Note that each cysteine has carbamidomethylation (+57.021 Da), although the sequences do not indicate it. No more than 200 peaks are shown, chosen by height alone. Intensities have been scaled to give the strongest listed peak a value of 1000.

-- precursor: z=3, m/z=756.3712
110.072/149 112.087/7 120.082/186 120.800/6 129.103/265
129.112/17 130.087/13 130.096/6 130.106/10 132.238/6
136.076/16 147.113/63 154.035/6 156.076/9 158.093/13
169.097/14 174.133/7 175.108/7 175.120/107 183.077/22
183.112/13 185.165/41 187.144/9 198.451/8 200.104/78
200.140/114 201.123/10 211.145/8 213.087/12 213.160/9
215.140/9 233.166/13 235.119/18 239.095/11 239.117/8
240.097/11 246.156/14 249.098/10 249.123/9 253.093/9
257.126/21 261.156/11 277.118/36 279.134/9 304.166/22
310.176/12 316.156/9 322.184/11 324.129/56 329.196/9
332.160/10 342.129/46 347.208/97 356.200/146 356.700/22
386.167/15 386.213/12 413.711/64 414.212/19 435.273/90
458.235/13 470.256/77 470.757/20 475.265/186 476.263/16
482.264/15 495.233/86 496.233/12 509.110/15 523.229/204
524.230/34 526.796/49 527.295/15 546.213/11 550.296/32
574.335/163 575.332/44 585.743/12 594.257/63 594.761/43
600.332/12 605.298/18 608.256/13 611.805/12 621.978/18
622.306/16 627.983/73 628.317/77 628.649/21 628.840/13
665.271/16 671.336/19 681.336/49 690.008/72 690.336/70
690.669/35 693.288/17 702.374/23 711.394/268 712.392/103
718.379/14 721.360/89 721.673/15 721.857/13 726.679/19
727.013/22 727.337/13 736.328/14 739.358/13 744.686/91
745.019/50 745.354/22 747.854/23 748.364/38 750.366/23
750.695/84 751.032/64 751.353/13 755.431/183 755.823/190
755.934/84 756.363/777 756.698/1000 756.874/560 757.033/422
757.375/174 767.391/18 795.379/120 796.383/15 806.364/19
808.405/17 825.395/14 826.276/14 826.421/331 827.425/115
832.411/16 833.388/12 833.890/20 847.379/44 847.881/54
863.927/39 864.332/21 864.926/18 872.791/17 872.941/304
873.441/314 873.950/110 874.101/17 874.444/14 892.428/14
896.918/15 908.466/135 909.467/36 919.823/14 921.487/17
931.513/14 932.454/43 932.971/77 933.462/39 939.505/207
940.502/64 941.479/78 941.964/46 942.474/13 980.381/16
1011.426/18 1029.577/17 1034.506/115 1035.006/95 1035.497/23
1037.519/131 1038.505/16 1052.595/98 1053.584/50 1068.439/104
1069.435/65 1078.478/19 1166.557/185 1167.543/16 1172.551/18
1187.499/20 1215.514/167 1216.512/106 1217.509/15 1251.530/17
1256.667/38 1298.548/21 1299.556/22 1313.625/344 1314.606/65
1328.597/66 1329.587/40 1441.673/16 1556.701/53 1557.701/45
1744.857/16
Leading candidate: AQGEHPDEFGFLLDHVQTAR
Conf.: 0.99
Modified residues: none | Formula: C100H147N29O32 | Calculated monoisotopic mass: 2266.0767 Da | Bonds covered: 16 of 19 | Protein: Plexin-A3 (PLXNA3, P51805) | Location: 1093-1112 | Species: Homo sapiens | Observed mass: 2266.092 Da | Stretches of unproven order: A1-Q2, P6-E8
Fragment assignments: 110.072 -> immonium H, 112.087 -> immonium R-NH3, 120.082 -> immonium F, 129.112 -> immonium R, 158.093 -> y1-NH3, 175.120 -> y1, 183.077 -> b2-NH3, 200.104 -> b2, 213.087 -> internal PD, 235.119 -> internal HP, 239.117 -> b3-H2O, 240.097 -> b3-NH3, 246.156 -> y2, 249.123 -> internal EF-CO, 253.093 -> internal DH, 257.126 -> b3, 277.118 -> internal EF, 324.129 -> internal GEH, 329.196 -> y3-H2O, 342.129 -> internal PDE, 347.208 -> y3, 356.200 -> y6(2+), 356.700 -> y6(2+) 13C, 386.167 -> b4, 413.711 -> y7(2+), 414.212 -> y7(2+) 13C, 458.235 -> y4-NH3, 470.256 -> y8(2+), 470.757 -> y8(2+) 13C, 475.265 -> y4, 495.233 -> a5, 496.233 -> a5 13C, 523.229 -> b5, 524.230 -> b5 13C, 526.796 -> y9(2+), 527.295 -> y9(2+) 13C, 574.335 -> y5, 600.332 -> y10(2+), 608.256 -> b11(2+), 628.840 -> y11(2+), 690.008 -> y18(3+), 690.336 -> y18(3+) 13C, 690.669 -> y18(3+) 13C2, 693.288 -> internal PDEFGF, 702.374 -> y12(2+), 711.394 -> y6, 712.392 -> y6 13C, 750.366 -> p-H2O(3+), 750.695 -> p-NH3(3+), 751.032 -> p-NH3(3+) 13C, 808.405 -> y7-H2O, 826.421 -> y7, 827.425 -> y7 13C, 847.379 -> b15(2+), 847.881 -> b15(2+) 13C, 863.927 -> y15-H2O(2+), 864.332 -> b8, 872.941 -> y15(2+), 873.441 -> y15(2+) 13C, 873.950 -> y15(2+) 13C2, 874.444 -> y15(2+) 13C3, 896.918 -> b16(2+), 921.487 -> y8-H2O, 932.454 -> y16-H2O(2+), 932.971 -> y16-NH3(2+), 939.505 -> y8, 940.502 -> y8 13C, 941.479 -> y16(2+), 1011.426 -> b9, 1034.506 -> y18(2+), 1035.006 -> y18(2+) 13C, 1052.595 -> y9, 1068.439 -> b10, 1069.435 -> b10 13C, 1215.514 -> b11, 1216.512 -> b11 13C, 1217.509 -> b11 13C2, 1256.667 -> y11, 1328.597 -> b12, 1441.673 -> b13, 1556.701 -> b14, 1557.701 -> b14 13C, 1744.857 -> y15

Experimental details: The specimen is from Homo sapiens. Proteins were digested with trypsin. The data were collected using HCD fragmentation.